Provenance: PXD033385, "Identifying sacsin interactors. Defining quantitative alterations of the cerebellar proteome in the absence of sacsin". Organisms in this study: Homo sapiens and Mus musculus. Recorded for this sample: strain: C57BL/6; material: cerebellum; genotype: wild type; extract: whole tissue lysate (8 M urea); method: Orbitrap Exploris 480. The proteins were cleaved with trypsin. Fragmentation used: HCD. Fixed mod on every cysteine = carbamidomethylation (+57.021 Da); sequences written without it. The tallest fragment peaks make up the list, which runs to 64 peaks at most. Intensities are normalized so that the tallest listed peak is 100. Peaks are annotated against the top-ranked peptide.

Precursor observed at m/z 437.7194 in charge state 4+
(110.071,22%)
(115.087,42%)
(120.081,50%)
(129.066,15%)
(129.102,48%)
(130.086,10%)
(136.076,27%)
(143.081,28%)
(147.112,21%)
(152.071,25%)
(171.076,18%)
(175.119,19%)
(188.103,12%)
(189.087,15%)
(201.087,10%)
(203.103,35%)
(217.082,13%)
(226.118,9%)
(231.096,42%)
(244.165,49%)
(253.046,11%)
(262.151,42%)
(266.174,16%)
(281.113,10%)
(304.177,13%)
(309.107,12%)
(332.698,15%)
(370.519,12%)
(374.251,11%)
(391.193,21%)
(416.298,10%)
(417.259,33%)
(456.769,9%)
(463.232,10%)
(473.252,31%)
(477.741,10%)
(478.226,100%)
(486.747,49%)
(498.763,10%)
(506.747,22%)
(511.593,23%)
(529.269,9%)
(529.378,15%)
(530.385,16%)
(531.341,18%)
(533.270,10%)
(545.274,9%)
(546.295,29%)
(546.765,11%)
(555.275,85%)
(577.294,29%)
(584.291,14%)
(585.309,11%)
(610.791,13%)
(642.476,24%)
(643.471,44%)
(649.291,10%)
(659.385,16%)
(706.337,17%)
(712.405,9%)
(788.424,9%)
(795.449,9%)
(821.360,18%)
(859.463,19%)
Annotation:
175.119 → y(1)
262.151 → y(2)
391.193 → y(3)
478.226 → y(4)
577.294 → y(5)
706.337 → y(6)
821.360 → y(7)
473.252 → y(13)^3
511.593 → y(14)^3
545.274 → y(15)^3
188.103 → a(2)
Candidate peptides:
1. NTDAVRAAKDEVSESR [99%]
Mods: none | Molecular formula: C69H118N24O29 | Monoisotopic mass: 1746.8497 Da | Mass error: -0.7 ppm | Precursor neutral mass: 1746.848 Da | Order not shown by the fragments: A4-K9